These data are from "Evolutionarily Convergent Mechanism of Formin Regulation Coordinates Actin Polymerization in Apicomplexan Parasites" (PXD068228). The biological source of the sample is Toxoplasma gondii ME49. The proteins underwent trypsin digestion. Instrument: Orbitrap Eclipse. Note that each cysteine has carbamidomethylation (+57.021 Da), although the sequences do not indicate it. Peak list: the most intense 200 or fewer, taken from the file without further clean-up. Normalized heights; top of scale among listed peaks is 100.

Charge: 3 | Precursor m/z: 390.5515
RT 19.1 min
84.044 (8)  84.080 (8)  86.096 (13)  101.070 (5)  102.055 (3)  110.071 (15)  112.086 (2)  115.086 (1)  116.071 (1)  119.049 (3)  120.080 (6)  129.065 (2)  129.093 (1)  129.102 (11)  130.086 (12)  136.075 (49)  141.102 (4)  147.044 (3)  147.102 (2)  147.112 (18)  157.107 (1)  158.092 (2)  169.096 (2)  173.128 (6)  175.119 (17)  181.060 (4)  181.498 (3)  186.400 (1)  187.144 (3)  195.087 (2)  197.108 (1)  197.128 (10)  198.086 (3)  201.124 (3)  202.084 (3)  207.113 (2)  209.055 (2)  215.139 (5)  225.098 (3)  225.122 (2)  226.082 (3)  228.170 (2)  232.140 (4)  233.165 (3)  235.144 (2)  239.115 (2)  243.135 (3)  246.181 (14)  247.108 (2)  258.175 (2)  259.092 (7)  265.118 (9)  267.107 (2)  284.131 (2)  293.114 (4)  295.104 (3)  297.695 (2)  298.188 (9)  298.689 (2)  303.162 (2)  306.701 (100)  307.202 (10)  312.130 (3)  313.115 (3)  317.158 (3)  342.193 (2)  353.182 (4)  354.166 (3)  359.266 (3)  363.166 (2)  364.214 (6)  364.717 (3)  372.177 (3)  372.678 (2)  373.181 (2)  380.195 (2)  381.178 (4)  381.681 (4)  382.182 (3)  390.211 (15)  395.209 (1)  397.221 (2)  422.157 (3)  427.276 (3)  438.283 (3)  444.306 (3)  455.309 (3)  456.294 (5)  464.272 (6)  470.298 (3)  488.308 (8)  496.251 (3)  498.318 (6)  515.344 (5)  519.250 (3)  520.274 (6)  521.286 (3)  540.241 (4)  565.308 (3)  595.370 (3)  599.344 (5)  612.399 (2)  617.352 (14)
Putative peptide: QNSIDPALRR
Certainty: 99%
PTMs: none; Monoisotopic mass: 1168.6313 Da; Error: +1.2 ppm; Cleavages seen: 7 of 9; Source protein: Cell division protein CDC48CY (CDC48CY, A0A125YX45); Precursor neutral mass: 1168.633 Da; Residues the ladder does not order: S3-I4, L8-R9
Peak identities:
84.044	imm. Q-NH3
86.096	imm. L/I
101.070	a1
112.086	imm. R-NH3
157.107	y1-H2O
158.092	y1-NH3
175.119	y1
225.098	b2-H2O
226.082	b2-NH3
258.175	y4(2+)
298.188	y5-NH3(2+)
298.689	y5-NH3(2+) isotope
306.701	y5(2+)
307.202	y5(2+) isotope
312.130	b3-H2O
313.115	b3-NH3
364.214	y6(2+)
364.717	y6(2+) isotope
427.276	y3-NH3
438.283	PALR internal
444.306	y3
464.272	y8(2+)
498.318	y4-NH3
515.344	y4
521.286	y9(2+)
540.241	b5-H2O
595.370	y5-NH3
612.399	y5